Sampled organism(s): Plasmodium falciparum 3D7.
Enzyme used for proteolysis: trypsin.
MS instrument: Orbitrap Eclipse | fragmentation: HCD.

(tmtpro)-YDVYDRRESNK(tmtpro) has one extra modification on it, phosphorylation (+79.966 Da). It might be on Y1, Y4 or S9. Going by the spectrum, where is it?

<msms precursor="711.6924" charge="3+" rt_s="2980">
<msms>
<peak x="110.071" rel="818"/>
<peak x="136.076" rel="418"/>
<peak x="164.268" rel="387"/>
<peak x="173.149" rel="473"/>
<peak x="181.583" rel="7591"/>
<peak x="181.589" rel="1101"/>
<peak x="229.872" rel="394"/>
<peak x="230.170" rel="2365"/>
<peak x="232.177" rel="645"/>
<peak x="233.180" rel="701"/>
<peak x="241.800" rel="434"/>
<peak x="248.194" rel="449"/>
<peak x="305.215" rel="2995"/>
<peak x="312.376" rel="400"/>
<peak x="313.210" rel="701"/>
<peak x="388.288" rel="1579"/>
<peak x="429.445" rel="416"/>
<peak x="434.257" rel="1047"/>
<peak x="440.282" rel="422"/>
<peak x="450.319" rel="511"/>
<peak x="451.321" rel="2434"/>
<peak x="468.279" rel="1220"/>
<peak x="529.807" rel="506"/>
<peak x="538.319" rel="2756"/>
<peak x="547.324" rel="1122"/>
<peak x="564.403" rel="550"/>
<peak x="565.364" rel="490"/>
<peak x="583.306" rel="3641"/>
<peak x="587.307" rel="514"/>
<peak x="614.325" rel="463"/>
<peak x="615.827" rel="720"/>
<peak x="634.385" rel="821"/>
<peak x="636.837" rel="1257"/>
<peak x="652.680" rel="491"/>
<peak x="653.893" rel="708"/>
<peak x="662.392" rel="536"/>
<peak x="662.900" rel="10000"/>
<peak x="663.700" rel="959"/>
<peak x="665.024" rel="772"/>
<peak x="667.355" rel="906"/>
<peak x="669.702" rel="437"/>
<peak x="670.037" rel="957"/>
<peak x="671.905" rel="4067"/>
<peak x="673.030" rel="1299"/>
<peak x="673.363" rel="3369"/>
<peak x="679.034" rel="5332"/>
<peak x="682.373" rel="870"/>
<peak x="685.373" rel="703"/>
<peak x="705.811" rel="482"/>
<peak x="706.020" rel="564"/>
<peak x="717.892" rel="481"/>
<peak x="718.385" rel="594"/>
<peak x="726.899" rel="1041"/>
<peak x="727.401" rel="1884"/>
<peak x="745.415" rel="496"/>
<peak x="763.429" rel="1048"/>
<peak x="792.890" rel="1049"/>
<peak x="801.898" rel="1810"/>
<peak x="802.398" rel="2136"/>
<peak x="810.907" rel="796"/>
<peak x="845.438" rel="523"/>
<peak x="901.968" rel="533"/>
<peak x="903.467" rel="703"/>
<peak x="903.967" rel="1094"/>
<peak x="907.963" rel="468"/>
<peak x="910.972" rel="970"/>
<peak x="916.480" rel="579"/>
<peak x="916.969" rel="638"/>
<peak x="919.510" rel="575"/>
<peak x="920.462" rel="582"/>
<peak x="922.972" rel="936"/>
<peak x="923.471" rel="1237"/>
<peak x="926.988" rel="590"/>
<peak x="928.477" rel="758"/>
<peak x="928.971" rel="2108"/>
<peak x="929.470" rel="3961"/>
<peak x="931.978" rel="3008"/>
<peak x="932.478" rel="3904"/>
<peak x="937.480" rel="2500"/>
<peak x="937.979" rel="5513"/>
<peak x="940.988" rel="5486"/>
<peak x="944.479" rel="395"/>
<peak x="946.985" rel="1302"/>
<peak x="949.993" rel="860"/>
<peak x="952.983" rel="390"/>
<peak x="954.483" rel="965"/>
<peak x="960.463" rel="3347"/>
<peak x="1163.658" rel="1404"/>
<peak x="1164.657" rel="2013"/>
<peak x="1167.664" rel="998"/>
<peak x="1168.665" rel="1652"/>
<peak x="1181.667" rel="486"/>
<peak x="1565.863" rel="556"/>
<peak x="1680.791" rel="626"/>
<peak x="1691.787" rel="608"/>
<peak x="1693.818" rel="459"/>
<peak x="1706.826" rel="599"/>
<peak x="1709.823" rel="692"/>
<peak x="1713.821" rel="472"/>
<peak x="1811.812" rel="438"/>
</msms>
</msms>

The site is S9: (tmtpro)-YDVYDRRES(ph)NK(tmtpro). Looking at b7 2+ at 636.837, b4 at 845.438 and b5 at 960.463, the match is with S9, not with Y4. The fragment evidence, b2 at 583.306, b7 2+ at 636.837 and b5 at 960.463, agrees with S9 but not with Y1.

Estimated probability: 99%
Matched peaks: 679.034 -> precursor-H3PO4 3+, 583.306 -> b2, 960.463 -> b5, 305.215 -> cleaved tag, 538.319 -> y6-H3PO4 2+, 451.321 -> y1, 636.837 -> b7 2+, 468.279 -> b1, 792.890 -> b10-H3PO4 2+, 763.429 -> y4-H3PO4, 726.899 -> y9-H3PO4 2+, 682.373 -> b3, 634.385 -> y3-H3PO4, 706.020 -> precursor-NH3 3+, 845.438 -> b4, 587.307 -> y6 2+, 565.364 -> y2, 440.282 -> a1, 136.076 -> immonium Y